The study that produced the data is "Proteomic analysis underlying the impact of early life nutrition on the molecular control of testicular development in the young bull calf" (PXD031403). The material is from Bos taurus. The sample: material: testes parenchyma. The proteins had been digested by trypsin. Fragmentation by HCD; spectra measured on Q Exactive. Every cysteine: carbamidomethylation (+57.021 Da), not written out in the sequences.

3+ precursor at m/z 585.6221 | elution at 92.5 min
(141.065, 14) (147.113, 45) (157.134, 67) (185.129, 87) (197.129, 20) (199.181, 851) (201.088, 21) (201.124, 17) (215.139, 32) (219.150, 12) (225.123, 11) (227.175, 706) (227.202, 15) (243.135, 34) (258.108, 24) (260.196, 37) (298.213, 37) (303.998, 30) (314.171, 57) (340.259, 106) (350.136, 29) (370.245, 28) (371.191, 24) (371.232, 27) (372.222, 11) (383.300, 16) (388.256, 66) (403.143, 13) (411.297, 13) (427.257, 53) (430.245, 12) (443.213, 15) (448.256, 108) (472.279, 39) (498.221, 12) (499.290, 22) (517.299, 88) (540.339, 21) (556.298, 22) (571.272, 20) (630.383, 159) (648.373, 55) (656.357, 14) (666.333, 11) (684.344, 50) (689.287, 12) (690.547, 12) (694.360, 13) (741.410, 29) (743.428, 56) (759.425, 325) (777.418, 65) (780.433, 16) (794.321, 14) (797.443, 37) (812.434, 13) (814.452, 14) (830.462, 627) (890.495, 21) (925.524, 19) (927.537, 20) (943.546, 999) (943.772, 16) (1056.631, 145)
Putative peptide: ADYISDEALESLPGFK
Conf.: good, 90%
Close rivals: none in contention
Mods: none
Formula: C79H119N17O28
Precursor error: +1.9 ppm
Share of listed intensity explained: 6%
Bond coverage: 7 of 15
Organism: Bos taurus
Precursor neutral mass: 1753.844 Da
Stretches of unproven order: A1-Y3, I4-E7, S11-L12, P13-F15
Matched peaks:
y4 448.26
y7 777.42
y6 648.37
y1 147.11
b3 350.14
y8 890.50
b7 794.32
y13-H2O²⁺ 694.36
y4-H2O 430.25
Probably co-isolated: ILLAELEQLK [z=2] - b2 227.18, y2 260.20, b3 340.26, y3 388.26, b4 411.30, y4 517.30, b5 540.34, y5 630.38, y6 759.43, y7 830.46, y8 943.55, y9 1056.63